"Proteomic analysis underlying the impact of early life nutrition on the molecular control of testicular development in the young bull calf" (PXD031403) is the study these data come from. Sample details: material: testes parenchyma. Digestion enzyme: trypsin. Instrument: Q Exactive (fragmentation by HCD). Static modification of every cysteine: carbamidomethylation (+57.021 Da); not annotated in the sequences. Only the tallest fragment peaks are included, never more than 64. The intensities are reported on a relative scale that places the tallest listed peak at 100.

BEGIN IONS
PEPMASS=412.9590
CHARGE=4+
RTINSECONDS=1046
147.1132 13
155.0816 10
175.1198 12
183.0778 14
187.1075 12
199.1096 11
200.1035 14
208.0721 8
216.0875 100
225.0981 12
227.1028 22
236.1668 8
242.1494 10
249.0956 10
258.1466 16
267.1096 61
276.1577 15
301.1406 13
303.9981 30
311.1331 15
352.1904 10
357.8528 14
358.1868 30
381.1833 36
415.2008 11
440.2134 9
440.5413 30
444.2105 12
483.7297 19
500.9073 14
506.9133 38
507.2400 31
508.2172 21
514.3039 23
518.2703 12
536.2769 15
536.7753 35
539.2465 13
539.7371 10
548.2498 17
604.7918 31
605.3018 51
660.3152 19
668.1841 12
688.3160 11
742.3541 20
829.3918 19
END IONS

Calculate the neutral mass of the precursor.
With 1.00728 as the proton mass, (m/z − 1.00728) × 4 = 1647.807 Da.

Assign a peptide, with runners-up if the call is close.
{"LQAQLEHSHSSQQR": 0.99}

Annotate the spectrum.
175.1198 [y(1)+]; 242.1494 [b(2)+]; 415.2008 [y(7)++]; 483.7297 [y(8)++]; 518.2703 [y(4)+]; 539.2465 [y(9)-H2O++]; 539.7371 [y(9)-NH3++]; 548.2498 [y(9)++]; 604.7918 [y(10)++]; 605.3018 [y(5)+]; 660.3152 [y(11)-NH3++]; 742.3541 [y(6)+]; 829.3918 [y(7)+]

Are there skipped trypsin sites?
No.

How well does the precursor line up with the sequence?
The error is -0.5 ppm relative to the theoretical m/z of 412.9592.